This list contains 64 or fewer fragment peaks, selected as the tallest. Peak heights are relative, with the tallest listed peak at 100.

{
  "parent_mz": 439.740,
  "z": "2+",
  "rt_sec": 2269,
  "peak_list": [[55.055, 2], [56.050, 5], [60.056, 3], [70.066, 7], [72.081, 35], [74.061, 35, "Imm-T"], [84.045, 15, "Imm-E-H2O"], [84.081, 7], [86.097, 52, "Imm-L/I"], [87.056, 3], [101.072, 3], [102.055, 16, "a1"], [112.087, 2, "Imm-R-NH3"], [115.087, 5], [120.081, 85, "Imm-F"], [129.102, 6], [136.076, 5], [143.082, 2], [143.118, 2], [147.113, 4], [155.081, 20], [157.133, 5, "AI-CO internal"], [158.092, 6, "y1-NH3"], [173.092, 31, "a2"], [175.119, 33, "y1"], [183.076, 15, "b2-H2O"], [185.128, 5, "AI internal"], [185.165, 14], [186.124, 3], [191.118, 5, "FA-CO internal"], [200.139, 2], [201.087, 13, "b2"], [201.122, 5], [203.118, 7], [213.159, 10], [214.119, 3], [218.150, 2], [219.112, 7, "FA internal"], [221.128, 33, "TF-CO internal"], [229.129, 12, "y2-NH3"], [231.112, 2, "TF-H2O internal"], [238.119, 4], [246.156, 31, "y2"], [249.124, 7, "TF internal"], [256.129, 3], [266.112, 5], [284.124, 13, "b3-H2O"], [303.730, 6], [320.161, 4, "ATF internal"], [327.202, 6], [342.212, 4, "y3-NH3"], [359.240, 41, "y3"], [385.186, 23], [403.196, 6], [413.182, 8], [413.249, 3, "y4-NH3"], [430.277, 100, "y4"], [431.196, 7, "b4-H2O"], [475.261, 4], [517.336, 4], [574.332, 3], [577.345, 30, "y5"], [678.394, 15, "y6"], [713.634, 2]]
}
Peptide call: EATFAIAR, 99%
Mods: none | Share of listed intensity explained: 73% | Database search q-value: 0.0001 | From protein: Acid sugar phosphatase (FTRO_0100020, A0A3F3HGW2) | Position in protein: 134-141 | Organism: Fructobacillus tropaeoli | Measured neutral mass: 877.465 Da | Order not fixed by the main ion series: E1-A2

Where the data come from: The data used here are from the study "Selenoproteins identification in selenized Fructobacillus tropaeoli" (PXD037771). Material from Fructobacillus tropaeoli was analysed. Sample conditions: strain: CRL 2034; material: cell-free extract; medium: MRSf; time: 24 h growth; extract: size-exclusion chromatography selenium peak fraction, trypsin digest. Digest: trypsin. Instrument: Q Exactive HF; fragmentation: HCD.